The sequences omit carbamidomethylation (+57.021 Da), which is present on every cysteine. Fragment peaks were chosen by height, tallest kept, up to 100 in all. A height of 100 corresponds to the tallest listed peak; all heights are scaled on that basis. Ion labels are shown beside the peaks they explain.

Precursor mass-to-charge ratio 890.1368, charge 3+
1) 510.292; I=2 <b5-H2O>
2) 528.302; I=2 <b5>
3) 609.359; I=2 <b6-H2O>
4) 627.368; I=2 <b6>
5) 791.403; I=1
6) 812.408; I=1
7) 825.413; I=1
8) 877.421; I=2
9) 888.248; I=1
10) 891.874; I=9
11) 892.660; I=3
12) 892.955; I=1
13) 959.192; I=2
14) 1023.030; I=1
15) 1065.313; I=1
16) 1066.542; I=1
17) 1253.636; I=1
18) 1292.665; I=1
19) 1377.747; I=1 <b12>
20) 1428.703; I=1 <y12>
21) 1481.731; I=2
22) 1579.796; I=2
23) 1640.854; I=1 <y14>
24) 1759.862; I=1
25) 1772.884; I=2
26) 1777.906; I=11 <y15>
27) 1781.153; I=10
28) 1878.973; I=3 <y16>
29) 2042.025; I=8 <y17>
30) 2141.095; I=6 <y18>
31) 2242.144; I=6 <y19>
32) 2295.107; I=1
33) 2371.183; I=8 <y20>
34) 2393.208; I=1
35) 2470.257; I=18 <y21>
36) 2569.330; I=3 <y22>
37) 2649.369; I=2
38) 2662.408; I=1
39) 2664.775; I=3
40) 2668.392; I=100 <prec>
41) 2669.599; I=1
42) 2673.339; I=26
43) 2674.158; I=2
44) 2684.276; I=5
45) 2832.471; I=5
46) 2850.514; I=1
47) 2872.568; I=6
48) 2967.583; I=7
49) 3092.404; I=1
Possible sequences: {"VVVETVYTHVLHPYPTQITQSEK": "very high, 99%"}
PTMs: none
Calculated mass: 2667.3908 Da
Backbone bonds with an ion: 11 of 22
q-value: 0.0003
Source protein: Dolichyl-diphosphooligosaccharide--protein glycosyltransferase subunit 1 (Rpn1, Q91YQ5)
Position in protein: 130-152
Termini: one end was not made by the enzyme
Stretches of unproven order: V10-L11, P13-K23

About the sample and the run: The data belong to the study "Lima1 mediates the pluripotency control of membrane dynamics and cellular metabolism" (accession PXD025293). Species of origin: Mus musculus. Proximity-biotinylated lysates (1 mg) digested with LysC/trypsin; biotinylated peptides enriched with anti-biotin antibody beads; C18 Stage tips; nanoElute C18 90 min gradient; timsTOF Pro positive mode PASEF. Recorded for this sample: treatment: proximity-dependent biotinylation of Lima1 interactors; extract: anti-biotin antibody enrichment of biotinylated peptides. Digested with trypsin. Instrument used: timsTOF Pro. The software merged each recognised isotope cluster into one peak at charge 1.